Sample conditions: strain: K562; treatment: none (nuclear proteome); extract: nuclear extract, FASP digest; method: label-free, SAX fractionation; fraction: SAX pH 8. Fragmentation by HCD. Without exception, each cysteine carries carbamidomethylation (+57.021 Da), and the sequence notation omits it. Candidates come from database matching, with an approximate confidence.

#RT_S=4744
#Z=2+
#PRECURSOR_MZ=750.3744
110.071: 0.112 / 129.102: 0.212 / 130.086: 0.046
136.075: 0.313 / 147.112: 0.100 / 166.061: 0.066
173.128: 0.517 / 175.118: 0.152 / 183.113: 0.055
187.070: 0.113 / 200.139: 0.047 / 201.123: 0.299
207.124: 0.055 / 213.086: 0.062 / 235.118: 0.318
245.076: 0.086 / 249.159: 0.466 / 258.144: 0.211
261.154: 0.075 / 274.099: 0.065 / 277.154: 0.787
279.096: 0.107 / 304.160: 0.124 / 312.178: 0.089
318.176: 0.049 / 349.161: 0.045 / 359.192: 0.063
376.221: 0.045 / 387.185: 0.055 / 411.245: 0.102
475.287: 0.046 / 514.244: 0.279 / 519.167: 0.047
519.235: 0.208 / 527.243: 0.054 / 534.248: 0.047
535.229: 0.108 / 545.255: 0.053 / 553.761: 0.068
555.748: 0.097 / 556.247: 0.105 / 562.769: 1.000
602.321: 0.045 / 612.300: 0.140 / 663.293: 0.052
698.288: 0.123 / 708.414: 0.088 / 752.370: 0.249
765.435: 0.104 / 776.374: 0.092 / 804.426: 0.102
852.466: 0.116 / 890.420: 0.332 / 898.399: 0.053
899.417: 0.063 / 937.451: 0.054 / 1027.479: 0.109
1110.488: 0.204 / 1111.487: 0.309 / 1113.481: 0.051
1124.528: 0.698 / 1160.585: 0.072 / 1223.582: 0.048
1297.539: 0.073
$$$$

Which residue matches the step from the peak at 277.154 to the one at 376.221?
The gap amounts to 99.067; the matching residue is valine (V) at residue mass 99.068.

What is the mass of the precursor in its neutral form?
Neutral mass = 2 × (m/z − 1.00728) = 1498.734 Da.

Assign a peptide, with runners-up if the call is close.
1. YLVPHNLETEER (firm)

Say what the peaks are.
110.071 is Imm-H, 136.075 is Imm-Y, 175.118 is y1+, 207.124 is internal PH-CO, 235.118 is internal PH, 249.159 is a2+, 277.154 is b2+, 304.160 is y2+, 349.161 is internal PHN, 376.221 is b3+, 514.244 is y8++, 534.248 is y4+, 553.761 is y9-H2O++, 562.769 is y9++, 612.300 is y10++, 663.293 is y5+, 776.374 is y6+, 890.420 is y7+, 1027.479 is y8+, 1124.528 is y9+, 1223.582 is y10+

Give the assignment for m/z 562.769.
m/z 562.769, ion y9++, the last 9 residues (PHNLETEER), charge 2+.

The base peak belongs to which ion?
The peak at m/z 562.769 belongs to y9++, i.e. the last 9 residues (PHNLETEER), charge 2+.

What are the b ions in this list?
b2 and b3.

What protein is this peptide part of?
Sister chromatid cohesion protein PDS5 homolog A (PDS5A, Q29RF7), residues 472 to 483.